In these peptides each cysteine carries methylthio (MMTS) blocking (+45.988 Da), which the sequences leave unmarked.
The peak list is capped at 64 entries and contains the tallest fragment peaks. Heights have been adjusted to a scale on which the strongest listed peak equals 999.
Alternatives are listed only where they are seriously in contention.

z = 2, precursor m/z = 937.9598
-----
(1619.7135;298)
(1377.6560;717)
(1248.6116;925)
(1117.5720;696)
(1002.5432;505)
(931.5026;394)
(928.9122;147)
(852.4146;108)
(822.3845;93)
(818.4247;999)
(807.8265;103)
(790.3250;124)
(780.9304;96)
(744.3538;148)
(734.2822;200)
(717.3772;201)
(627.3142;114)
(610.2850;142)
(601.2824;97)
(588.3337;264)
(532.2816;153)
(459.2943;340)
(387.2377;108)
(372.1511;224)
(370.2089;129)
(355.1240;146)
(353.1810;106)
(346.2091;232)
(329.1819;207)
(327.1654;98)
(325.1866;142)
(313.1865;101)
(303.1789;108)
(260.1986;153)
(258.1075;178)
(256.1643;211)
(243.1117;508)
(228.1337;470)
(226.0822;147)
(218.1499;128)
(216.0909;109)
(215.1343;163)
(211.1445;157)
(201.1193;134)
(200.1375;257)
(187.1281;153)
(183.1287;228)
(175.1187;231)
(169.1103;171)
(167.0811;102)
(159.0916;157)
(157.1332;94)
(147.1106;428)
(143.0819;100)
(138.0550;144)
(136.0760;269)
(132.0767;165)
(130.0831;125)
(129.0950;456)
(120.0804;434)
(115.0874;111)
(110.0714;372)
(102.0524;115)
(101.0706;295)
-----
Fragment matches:
147.11 → y1 +K
218.15 → y2 +A
346.21 → y3 +Q
459.29 → y4 +L
588.33 → y5 +E
717.38 → y6 +E
818.42 → y7 +T
931.50 → y8 +I
1002.54 → y9 +A
1117.57 → y10 +D
1248.61 → y11 +M
1377.66 → y12 +E
143.08 → b2 +AA
256.16 → b3 +I
370.21 → b4 +N
627.31 → b6 +QE
200.14 → y2-H2O
329.18 → y3-NH3
744.35 → y13-H2O++
353.18 → b4-NH3
610.29 → b6-NH3
115.09 → a2
228.13 → internal IN
258.11 → internal QE
313.19 → internal LQA
372.15 → internal NQE
101.07 → immonium Q
Candidate: AAINQEMDAITEELQAK
Conf.: very strong
PTMs: none; Explained intensity: 57%; Bond coverage: 15 of 16; Taxon: Gallus gallus; Measured neutral mass: 1873.905 Da

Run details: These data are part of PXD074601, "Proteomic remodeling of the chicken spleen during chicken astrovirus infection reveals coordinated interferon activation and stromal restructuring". Sample source (organism): Gallus gallus. The sample: strain: specific-pathogen-free White Leghorn; material: spleen; time: 4 days post-infection. Digested with trypsin. MS used: Q Exactive.